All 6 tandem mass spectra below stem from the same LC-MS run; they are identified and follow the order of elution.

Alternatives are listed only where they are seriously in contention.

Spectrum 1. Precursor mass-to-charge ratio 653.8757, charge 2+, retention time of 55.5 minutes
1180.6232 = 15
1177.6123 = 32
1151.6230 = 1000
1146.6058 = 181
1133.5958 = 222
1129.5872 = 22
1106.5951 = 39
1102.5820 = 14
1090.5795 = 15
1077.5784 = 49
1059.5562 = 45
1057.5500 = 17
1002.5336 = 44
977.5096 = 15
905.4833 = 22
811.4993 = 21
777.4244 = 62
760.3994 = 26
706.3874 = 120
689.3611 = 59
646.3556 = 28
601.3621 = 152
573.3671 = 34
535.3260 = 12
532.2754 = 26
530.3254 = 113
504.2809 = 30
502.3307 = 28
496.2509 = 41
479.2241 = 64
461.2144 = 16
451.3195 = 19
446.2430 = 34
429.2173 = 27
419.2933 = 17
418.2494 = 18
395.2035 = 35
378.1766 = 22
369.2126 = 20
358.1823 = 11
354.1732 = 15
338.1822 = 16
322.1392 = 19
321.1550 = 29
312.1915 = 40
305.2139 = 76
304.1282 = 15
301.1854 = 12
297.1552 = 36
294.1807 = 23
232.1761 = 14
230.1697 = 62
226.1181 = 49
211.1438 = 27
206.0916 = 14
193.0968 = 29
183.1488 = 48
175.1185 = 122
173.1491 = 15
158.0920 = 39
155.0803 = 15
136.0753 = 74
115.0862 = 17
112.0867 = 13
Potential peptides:
  [TMTpro]-PQAPITGYR | firm, 99%
Theoretical neutral mass: 1305.7366 Da | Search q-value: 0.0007 | Source protein: Fibronectin (Fn1, P11276) | Residues: 833-841
Assigned peaks:
601.36: b3
175.12: y1
706.39: y6
530.33: b2
305.21: cleaved tag
136.08: Y immonium
479.22: y4-NH3
777.42: y7
689.36: y6-NH3
496.25: y4
312.19: int PIT
158.09: y1-NH3
297.16: int QAP
395.20: y3
573.37: a3
321.16: y2-NH3
502.33: a2
532.28: int PITGY
760.40: y7-NH3
294.18: int PIT-H2O
905.48: y8
378.18: y3-NH3
811.50: b5
369.21: int PITG
322.14: int TGY
338.18: y2
304.13: int TGY-H2O
112.09: R-NH3 immonium

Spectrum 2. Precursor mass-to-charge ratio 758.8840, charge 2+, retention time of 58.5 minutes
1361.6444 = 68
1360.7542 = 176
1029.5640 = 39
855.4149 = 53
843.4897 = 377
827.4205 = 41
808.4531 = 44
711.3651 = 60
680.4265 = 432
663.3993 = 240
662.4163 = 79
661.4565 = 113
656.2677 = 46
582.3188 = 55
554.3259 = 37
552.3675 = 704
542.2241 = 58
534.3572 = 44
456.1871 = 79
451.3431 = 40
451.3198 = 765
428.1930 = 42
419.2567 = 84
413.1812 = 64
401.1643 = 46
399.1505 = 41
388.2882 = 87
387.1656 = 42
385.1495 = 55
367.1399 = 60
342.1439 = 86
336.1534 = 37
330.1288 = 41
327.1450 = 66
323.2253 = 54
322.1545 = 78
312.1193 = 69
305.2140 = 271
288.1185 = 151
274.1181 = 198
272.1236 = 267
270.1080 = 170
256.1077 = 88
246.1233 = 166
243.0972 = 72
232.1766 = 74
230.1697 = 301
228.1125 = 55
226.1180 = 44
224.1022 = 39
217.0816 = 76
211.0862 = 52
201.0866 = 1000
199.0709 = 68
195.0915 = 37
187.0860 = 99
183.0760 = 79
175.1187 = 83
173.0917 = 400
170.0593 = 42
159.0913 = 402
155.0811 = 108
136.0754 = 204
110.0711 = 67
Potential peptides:
  AEAESWYQTK[TMTpro] | firm, 99%
Theoretical neutral mass: 1515.7530 Da | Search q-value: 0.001
Assigned peaks:
201.09: b2
451.32: y1
552.37: y2
680.43: y3
159.09: W immonium
173.09: a2
843.49: y4
305.21: cleaved tag
272.12: b3
663.40: y3-NH3
136.08: Y immonium
274.12: int SW
270.11: int AES-H2O
246.12: int SW-CO
288.12: int AES
256.11: int SW-H2O
662.42: y3-H2O
183.08: b2-H2O
217.08: int ES
312.12: int EAE-H2O
199.07: int ES-H2O
656.27: b6-H2O
401.16: b4
534.36: y2-H2O
330.13: int EAE
1029.56: y5

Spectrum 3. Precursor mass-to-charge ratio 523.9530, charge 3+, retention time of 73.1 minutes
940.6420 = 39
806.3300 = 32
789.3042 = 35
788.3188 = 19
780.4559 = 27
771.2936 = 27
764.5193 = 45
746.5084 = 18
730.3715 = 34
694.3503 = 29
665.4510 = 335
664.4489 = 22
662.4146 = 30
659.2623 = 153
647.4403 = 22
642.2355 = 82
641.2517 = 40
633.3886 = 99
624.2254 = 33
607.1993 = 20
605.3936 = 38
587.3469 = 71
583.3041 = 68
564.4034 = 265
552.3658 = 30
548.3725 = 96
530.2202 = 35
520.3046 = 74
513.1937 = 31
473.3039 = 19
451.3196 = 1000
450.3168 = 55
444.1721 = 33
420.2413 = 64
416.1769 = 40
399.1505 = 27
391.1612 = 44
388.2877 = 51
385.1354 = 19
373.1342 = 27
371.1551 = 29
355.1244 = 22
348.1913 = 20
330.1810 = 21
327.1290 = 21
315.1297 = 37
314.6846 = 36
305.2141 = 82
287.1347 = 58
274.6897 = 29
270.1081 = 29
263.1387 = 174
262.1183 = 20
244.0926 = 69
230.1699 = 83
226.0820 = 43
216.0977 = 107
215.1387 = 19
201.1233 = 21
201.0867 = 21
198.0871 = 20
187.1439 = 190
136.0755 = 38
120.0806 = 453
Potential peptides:
  TNAENEFVTIK[TMTpro] | firm, 99%
Theoretical neutral mass: 1568.8371 Da | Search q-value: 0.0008
Assigned peaks:
451.32: y1
120.08: F immonium
665.45: y3
564.40: y2
187.14: int TI-CO
659.26: b6
216.10: b2
642.24: b6-NH3
305.21: cleaved tag
244.09: int EN
287.13: b3
764.52: y4
391.16: int NEF
226.08: int EN-H2O
416.18: b4
641.25: b6-H2O
315.13: int NAE
530.22: b5
789.30: b7-NH3
444.17: int AENE
806.33: b7
513.19: b5-NH3
270.11: b3-NH3
373.13: int ENE
399.15: b4-NH3
355.12: int ENE-H2O
647.44: y3-H2O
201.09: int AE
330.18: int FVT-H2O
201.12: int VT
198.09: b2-H2O
348.19: int FVT
788.32: b7-H2O
215.14: int TI
746.51: y4-H2O

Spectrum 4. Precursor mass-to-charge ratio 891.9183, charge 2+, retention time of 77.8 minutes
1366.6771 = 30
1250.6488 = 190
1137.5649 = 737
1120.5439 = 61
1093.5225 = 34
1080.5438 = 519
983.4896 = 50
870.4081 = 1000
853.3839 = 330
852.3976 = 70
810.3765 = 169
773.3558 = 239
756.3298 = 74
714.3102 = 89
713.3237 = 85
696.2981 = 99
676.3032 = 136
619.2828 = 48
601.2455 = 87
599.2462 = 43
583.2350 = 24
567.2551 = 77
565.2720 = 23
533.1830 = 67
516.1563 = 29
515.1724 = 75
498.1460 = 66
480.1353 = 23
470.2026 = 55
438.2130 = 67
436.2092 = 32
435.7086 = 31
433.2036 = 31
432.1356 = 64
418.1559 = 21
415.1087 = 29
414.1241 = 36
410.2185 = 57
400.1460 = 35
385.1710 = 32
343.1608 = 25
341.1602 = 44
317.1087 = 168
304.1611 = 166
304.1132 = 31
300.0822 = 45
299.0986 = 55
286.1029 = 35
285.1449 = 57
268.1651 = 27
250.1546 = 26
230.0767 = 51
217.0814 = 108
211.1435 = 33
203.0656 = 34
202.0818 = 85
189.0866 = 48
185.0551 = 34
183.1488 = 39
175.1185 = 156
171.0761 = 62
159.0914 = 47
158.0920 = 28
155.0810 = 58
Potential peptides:
  TDSNDLGPLPPGWEER | firm, 99%
Theoretical neutral mass: 1781.8220 Da | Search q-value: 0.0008 | Source protein: E3 ubiquitin-protein ligase NEDD4 (Nedd4, P46935) | Residues: 454-469
Assigned peaks:
870.41: y7
1137.56: y10
1080.54: y9
853.38: y7-NH3
773.36: y6
1250.65: y11
317.11: int DSN
304.16: y2
175.12: y1
676.30: y5
217.08: b2
696.30: int PPGWEE
202.08: int SN
567.26: int PPGWE
515.17: b5-H2O
756.33: y6-NH3
852.40: y7-H2O
438.21: int PPGW
533.18: b5
432.14: int DSND
1120.54: y10-NH3
155.08: int GP
470.20: int PGWE
299.10: int DSN-H2O
230.08: int ND
983.49: y8
189.09: a2
619.28: y4
159.09: W immonium
341.16: int PGW
599.25: int PGWEE
183.15: int PL-CO
286.10: b3-H2O
400.15: b4-H2O
185.06: int DS-H2O
203.07: int DS
211.14: int PL
304.11: b3
433.20: y3
516.16: b5-NH3
158.09: y1-NH3
268.17: int LGP
343.16: int NDL
418.16: b4

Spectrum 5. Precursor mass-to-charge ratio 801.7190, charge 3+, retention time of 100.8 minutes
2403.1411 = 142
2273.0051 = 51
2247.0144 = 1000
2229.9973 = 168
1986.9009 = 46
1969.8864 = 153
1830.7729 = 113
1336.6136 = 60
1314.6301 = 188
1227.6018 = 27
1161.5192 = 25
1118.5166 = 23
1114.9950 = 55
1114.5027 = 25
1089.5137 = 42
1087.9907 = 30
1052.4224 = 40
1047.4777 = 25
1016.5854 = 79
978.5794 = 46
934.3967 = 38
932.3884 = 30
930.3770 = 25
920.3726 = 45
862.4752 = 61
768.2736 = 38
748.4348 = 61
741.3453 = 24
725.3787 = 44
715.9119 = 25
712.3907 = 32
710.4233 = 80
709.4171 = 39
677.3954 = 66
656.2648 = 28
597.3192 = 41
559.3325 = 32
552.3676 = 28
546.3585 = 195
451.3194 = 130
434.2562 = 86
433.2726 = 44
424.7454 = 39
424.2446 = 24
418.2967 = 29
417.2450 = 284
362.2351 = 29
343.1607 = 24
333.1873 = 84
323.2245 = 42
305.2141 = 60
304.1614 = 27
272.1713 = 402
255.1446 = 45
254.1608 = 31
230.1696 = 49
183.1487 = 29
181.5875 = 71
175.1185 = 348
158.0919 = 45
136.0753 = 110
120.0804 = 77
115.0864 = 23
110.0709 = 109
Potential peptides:
  [TMTpro]-EYQLNDSAAYYLNDLER and a sodium ion in place of a proton (+21.982 Da), position not fixed by the fragments | good, 90%
Source protein: Guanine nucleotide-binding protein G(i) subunit alpha-2 (Gnai2, P08752) | Residues: 146-162
Assigned peaks:
175.12: y1
417.25: y3
1314.63: y11
1969.89: y16
2403.14: precursor
136.08: Y immonium
434.26: b1
305.21: cleaved tag
1986.90: b14
158.09: y1-NH3
725.38: b3
1089.51: b6
597.32: b2
304.16: y2
1227.60: y10
343.16: int LND

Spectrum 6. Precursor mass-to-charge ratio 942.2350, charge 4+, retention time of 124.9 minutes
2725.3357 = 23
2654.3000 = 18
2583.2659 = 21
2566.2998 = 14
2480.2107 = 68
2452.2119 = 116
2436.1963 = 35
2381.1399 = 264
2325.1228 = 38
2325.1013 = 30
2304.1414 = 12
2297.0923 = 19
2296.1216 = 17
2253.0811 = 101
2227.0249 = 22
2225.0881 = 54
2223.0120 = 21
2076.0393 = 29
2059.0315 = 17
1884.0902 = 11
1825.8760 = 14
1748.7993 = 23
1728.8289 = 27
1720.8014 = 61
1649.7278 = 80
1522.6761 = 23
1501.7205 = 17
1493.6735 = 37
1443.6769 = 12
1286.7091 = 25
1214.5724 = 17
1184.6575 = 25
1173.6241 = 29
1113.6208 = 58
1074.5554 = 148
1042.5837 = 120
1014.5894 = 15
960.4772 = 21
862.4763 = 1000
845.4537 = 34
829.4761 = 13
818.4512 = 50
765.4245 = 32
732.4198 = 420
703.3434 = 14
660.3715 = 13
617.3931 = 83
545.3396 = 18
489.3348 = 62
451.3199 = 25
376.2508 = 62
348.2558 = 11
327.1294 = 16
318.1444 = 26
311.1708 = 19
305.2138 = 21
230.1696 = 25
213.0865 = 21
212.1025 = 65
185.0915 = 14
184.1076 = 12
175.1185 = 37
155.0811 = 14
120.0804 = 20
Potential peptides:
  [TMTpro]-ALQDPNVAAFMVEPIQGEAGVIVPDPGYLTGVR, carrying a calcium ion in place of two protons (+37.947 Da) at an undetermined site | good, 90%
Source protein: Ornithine aminotransferase, mitochondrial (Oat, P29758) | Residues: 218-250
Assigned peaks:
862.48: y8
732.42: b4
2381.14: b20
1074.56: y10
1042.58: b7
2452.21: a21
2253.08: b18
617.39: b3
2480.21: b21
212.10: int PN
489.33: b2
376.25: b1
1113.62: b8
2225.09: a18
175.12: y1
845.45: y8-NH3
765.42: y7
1173.62: y11
1728.83: b13
318.14: int PGY
1184.66: b9
1286.71: y12
305.21: cleaved tag
960.48: y9-NH3
213.09: int DP
120.08: F immonium
311.17: int PNV
545.34: y5
327.13: int DPN
1014.59: a7
185.09: int DP-CO
1825.88: b14
155.08: int PG
829.48: b5
184.11: int PN-CO
2304.14: y22
348.26: a1

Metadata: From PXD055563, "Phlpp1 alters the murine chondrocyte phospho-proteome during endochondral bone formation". The sample under study is from Mus musculus. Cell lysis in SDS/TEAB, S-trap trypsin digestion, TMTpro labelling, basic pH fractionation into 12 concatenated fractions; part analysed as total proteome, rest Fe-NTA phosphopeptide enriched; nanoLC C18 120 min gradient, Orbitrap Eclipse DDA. Sample conditions: material: chondrocytes; extract: total protein (unenriched); fraction: 04. The proteins underwent trypsin digestion.